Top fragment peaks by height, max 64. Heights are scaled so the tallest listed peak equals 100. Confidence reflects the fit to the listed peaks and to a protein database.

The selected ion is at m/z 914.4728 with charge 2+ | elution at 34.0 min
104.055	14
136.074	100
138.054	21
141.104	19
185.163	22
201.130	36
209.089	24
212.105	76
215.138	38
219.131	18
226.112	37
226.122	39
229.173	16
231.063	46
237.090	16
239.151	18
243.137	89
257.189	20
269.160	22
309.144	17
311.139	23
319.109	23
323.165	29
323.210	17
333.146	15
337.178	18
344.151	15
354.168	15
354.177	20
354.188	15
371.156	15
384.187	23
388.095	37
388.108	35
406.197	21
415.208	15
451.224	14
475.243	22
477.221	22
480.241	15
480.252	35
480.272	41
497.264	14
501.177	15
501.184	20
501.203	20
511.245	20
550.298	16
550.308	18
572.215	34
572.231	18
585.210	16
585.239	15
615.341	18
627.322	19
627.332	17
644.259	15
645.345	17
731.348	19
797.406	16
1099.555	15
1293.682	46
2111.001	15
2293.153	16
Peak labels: imm(Y) at 136.074; a(2)+ at 215.138; b(2)+ at 243.137; y(2)+ at 269.160; int(PGTGA) at 384.187; b(3)+ at 406.197; y(4)+ at 480.252; int(PGTGAL) at 497.264; y(5)+ at 627.322; y(7)+ at 797.406; y(13)+ at 1293.682
Matches:
#1 IEYEPGTGALAVFPNIH 0.90
Mods: none; Formula: C85H126N20O25; Calculated monoisotopic mass: 1826.9203 Da; Source protein: Calsyntenin-1 (CLSTN1, O94985); Position in protein: 272-288; Protein's organism: Homo sapiens; Residues whose order the peaks leave open: I1-E2, P5-L10, A11-V12, P14-N15, I16-H17

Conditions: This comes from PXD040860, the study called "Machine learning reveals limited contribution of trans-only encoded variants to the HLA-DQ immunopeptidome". Source species: Homo sapiens. Digestion enzyme: none used. For these measurements the instrument was TripleTOF 5600.